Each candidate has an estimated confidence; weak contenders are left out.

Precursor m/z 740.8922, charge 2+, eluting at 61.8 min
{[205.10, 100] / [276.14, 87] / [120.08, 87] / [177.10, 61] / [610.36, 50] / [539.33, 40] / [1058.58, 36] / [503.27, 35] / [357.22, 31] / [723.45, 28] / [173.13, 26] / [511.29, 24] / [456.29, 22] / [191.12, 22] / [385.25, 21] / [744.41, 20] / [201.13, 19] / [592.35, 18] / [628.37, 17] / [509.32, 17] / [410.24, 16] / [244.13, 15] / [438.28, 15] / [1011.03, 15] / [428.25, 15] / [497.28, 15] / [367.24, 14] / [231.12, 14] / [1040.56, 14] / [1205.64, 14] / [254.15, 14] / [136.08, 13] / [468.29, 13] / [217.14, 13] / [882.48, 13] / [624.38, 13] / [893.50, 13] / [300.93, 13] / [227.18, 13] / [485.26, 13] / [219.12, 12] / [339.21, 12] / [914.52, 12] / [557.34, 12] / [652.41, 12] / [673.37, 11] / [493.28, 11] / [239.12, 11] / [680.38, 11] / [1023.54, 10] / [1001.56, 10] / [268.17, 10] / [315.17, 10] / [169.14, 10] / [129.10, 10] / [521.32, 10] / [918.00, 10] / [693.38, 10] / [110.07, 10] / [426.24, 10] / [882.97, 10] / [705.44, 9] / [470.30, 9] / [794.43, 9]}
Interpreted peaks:
ion	m/z
imm H	110.07
imm F	120.08
a2+	177.10
b2+	205.10
b3+	276.14
GSGL internal	315.17
y4-H2O+	485.26
y4+	503.27
y6+	673.37
y7+	744.41
y9+	914.52
y10+	1001.56
y11-H2O+	1040.56
y11+	1058.58
y12+	1205.64
Putative peptide: GFAFGSGLAGIHTVF [confident, 99%]
PTMs: none; Molecular formula: C71H101N17O18; Theoretical neutral mass: 1479.7510 Da; Explained intensity: 40%; Bond coverage: 8 of 14; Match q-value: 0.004

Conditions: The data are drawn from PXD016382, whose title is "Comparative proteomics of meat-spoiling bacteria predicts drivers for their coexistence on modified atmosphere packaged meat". Sample details: material: bacterial cells; medium: meat simulation medium; time: exponential growth phase. Cleaved with trypsin. Instrument: Q Exactive HF-X (fragmentation by HCD).